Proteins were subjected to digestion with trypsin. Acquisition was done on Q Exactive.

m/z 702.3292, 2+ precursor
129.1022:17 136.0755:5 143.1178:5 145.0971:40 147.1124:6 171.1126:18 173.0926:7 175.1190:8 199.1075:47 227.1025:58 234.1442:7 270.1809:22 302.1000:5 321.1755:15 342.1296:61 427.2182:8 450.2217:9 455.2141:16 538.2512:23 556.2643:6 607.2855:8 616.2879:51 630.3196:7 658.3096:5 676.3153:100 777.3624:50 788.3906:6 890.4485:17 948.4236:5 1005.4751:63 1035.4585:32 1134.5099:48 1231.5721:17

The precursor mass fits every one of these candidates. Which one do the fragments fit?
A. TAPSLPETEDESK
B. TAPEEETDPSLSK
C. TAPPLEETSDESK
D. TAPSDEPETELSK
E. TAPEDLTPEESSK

The answer is E, TAPEDLTPEESSK.

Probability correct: 99%
Ion assignments:
y1-H2O: 129.1022
a2: 145.0971
y1: 147.1124
b2: 173.0926
int(TP): 199.1075
int(PE): 227.1025
y2: 234.1442
y3: 321.1755
int(PED): 342.1296
int(DLTP): 427.2182
y4: 450.2217
int(PEDL): 455.2141
int(PEDLT): 556.2643
y11-H2O^2: 607.2855
y11^2: 616.2879
y6-H2O: 658.3096
y6: 676.3153
y7: 777.3624
y8: 890.4485
y9: 1005.4751
y10: 1134.5099
y11: 1231.5721
Further peaks fit a co-eluting peptide: GIVVSC(cam)SAGNSGPAK (2+, m/z 702.35): b2 171.1126, b3 270.1809, y7 630.3196, y9 788.3906, y10 948.4236, y11 1035.4585